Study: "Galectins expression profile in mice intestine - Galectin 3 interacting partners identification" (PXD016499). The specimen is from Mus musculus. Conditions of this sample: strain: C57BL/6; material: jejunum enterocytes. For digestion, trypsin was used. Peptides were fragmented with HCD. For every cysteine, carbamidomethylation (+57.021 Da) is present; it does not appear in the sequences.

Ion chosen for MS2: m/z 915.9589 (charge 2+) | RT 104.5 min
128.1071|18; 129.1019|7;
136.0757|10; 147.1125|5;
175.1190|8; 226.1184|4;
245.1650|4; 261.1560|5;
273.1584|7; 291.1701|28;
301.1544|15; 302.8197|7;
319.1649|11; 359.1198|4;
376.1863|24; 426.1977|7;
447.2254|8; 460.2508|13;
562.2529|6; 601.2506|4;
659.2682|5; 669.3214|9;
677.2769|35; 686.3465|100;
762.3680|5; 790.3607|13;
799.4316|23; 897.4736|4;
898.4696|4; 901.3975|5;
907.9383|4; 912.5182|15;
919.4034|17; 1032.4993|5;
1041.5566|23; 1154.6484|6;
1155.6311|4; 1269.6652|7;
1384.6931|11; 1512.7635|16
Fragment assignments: 147.1125 -> y1+; 261.1560 -> y2+; 460.2508 -> y4+; 686.3465 -> y6+; 799.4316 -> y7+; 912.5182 -> y8+; 1041.5566 -> y9+; 1154.6484 -> y10+; 1269.6652 -> y11+; 1384.6931 -> y12+; 1512.7635 -> y14+; 319.1649 -> b2+; 376.1863 -> b3+; 447.2254 -> b4+; 562.2529 -> b5+; 677.2769 -> b6+; 790.3607 -> b7+; 919.4034 -> b8+; 129.1019 -> y1-H2O+; 669.3214 -> y6-NH3+; 301.1544 -> b2-H2O+; 659.2682 -> b6-H2O+; 901.3975 -> b8-H2O+; 128.1071 -> a1+; 291.1701 -> a2+; 762.3680 -> a7+; 359.1198 -> int(GADD); 426.1977 -> int(PEAQ); 136.0757 -> imm. Y
Peptide: (ac)-IYGADDIELLPEAQNK
Est. probability: 0.85
Not ruled out: -
Elemental formula: C81H127N19O29
Calculated monoisotopic mass: 1829.9047 Da
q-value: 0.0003
Organism: Mus musculus